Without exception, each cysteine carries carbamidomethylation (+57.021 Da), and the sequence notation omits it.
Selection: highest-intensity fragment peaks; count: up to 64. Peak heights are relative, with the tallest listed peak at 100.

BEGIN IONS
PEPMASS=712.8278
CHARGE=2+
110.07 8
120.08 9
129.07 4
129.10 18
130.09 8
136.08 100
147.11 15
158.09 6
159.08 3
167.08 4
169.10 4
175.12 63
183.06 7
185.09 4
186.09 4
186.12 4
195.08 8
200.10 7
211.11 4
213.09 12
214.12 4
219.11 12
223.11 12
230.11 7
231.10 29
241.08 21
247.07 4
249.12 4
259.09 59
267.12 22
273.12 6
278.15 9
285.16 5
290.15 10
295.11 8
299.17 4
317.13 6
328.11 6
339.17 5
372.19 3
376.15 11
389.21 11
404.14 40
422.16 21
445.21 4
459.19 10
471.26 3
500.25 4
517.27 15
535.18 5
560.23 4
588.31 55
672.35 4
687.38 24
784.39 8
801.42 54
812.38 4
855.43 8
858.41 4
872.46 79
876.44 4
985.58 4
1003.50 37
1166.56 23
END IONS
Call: EEYMANVAQVDR
Est. probability: 99%
Modifications: none
Formula: C59H93N17O22S
Monoisotopic mass: 1423.6402 Da
Error: +0.6 ppm
Bond coverage: 10 of 11
Measured neutral mass: 1423.641 Da
Ion assignments: 175.12 -> y1 | 290.15 -> y2 | 389.21 -> y3 | 517.27 -> y4 | 588.31 -> y5 | 687.38 -> y6 | 801.42 -> y7 | 872.46 -> y8 | 1003.50 -> y9 | 1166.56 -> y10 | 259.09 -> b2 | 422.16 -> b3 | 158.09 -> y1-NH3 | 273.12 -> y2-NH3 | 372.19 -> y3-NH3 | 500.25 -> y4-NH3 | 784.39 -> y7-NH3 | 855.43 -> y8-NH3 | 241.08 -> b2-H2O | 404.14 -> b3-H2O | 535.18 -> b4-H2O | 231.10 -> a2 | 186.09 -> AN internal | 186.12 -> NV-CO internal | 200.10 -> AQ internal | 214.12 -> NV internal | 267.12 -> YM-CO internal | 285.16 -> ANV internal | 295.11 -> YM internal | 299.17 -> VAQ internal | 317.13 -> MAN internal | 136.08 -> imm(Y)

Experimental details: Species in the dataset: Spodoptera frugiperda and Trichoplusia ni. Conditions of this sample: strain: Sf21; material: cells; extract: tryptic peptides, high pH reversed-phase prefractionated; method: MaxQuant Andromeda peak list, HCD FTMS. The proteins had been digested by trypsin. Charge deconvolution was applied to those fragments whose charge was readable.